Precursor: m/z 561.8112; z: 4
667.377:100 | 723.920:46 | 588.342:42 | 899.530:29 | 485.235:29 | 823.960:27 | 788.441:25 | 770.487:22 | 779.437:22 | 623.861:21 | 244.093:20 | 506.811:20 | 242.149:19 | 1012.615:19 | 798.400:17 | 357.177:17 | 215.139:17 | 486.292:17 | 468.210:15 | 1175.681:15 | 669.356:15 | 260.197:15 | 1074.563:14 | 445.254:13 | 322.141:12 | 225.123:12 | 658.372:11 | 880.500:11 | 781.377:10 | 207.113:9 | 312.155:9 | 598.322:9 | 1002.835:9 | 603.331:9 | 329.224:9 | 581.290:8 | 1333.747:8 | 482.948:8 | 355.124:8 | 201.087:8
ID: LQNELAELSAYLEKRPELK 0.99
Modifications: none
Molecular formula: C100H166N26O32
Calculated monoisotopic mass: 2243.2161 Da
Precursor mass error: -0.2 ppm
Backbone bonds with an ion: 13 of 18
Protein match: DNA-directed RNA polymerase subunit beta (rpoB, Q8KG15)
Location: 361-379
Neutral mass: 2243.216 Da
Order not shown by the fragments: L1-Q2, N3-E4, K14-R15, P16-E17, L18-K19
Peak annotations: 260.197 (y(2)), 486.292 (y(4)), 770.487 (y(6)), 899.530 (y(7)), 1012.615 (y(8)), 506.811 (y(8)^2), 1175.681 (y(9)), 588.342 (y(9)^2), 623.861 (y(10)^2), 1333.747 (y(11)), 667.377 (y(11)^2), 445.254 (y(11)^3), 723.920 (y(12)^2), 482.948 (y(12)^3), 788.441 (y(13)^2), 823.960 (y(14)^2), 880.500 (y(15)^2), 242.149 (b(2)), 485.235 (b(4)), 598.322 (b(5)), 669.356 (b(6)), 798.400 (b(7)), 658.372 (y(11)-H2O^2), 779.437 (y(13)-H2O^2), 225.123 (b(2)-NH3), 468.210 (b(4)-NH3), 581.290 (b(5)-NH3), 781.377 (b(7)-NH3), 201.087 (internal-AE), 244.093 (internal-NE), 322.141 (internal-SAY), 357.177 (internal-NEL)

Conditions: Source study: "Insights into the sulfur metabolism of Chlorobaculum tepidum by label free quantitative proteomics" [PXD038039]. Sample species: Chlorobaculum tepidum TLS. Sample conditions: material: whole cell lysate; time: 40 hours post incubation. Digestion protease: trypsin. The data were collected using HCD fragmentation.